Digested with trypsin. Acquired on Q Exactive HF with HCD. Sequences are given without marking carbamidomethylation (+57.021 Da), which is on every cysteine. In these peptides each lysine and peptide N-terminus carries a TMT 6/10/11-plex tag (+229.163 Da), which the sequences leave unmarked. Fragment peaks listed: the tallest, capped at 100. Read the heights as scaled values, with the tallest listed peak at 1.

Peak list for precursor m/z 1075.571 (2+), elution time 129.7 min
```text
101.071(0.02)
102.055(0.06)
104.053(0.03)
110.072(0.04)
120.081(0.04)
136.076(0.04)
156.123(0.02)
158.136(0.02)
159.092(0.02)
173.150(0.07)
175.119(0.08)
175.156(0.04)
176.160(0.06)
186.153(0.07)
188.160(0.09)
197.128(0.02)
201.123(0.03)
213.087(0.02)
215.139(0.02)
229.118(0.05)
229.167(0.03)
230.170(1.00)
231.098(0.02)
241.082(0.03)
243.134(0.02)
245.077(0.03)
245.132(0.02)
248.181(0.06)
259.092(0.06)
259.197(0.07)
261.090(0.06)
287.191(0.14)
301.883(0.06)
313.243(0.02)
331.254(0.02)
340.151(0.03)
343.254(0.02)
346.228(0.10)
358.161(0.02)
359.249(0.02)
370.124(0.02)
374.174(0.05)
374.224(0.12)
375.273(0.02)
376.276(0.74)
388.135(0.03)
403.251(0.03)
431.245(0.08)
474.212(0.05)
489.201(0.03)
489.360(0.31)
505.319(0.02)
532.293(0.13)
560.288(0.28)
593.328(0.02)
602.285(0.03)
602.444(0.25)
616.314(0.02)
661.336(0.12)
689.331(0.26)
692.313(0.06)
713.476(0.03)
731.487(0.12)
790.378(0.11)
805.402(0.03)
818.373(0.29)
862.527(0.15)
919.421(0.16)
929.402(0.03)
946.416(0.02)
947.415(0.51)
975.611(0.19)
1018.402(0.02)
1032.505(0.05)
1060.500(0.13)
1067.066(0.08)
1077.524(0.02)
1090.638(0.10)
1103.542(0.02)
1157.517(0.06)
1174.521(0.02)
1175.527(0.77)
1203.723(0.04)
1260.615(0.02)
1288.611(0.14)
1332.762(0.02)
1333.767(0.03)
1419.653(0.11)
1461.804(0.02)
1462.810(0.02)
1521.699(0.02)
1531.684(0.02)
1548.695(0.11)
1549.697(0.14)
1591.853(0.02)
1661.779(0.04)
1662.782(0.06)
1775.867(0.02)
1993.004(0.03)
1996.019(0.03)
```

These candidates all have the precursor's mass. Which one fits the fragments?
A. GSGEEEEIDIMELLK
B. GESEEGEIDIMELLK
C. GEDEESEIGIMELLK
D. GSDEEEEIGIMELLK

Candidate A: GSGEEEEIDIMELLK. Matches (b and y ions) = 23 for A, 18 for B, 12 for C and 13 for D.

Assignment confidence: 0.99
Annotation: {"102.055": "immonium E", "104.053": "immonium M", "201.123": "int ID-CO", "215.139": "int EI-CO", "229.118": "int ID", "230.170": "intact tag", "231.098": "int EE-CO", "241.082": "int EE-H2O", "243.134": "int EI", "245.132": "int IM", "259.092": "int EE", "259.197": "a1", "261.090": "int ME", "287.191": "b1", "340.151": "int EID-H2O", "346.228": "a2", "358.161": "int EID", "359.249": "y1-NH3", "370.124": "int EEE-H2O", "374.174": "int IME", "374.224": "b2", "376.276": "y1", "388.135": "int EEE", "403.251": "a3", "431.245": "b3", "489.201": "int DIME", "489.360": "y2", "532.293": "a4", "560.288": "b4", "602.444": "y3", "661.336": "a5", "689.331": "b5", "713.476": "y4-H2O", "731.487": "y4", "790.378": "a6", "818.373": "b6", "862.527": "y5", "919.421": "a7", "929.402": "b7-H2O", "947.415": "b7", "975.611": "y6", "1032.505": "a8", "1060.500": "b8", "1090.638": "y7", "1157.517": "b9-H2O", "1175.527": "b9", "1203.723": "y8", "1260.615": "a10", "1288.611": "b10", "1332.762": "y9", "1333.767": "y9 M+1", "1419.653": "b11", "1461.804": "y10", "1462.810": "y10 M+1", "1548.695": "b12", "1549.697": "b12 M+1", "1661.779": "b13", "1662.782": "b13 M+1"}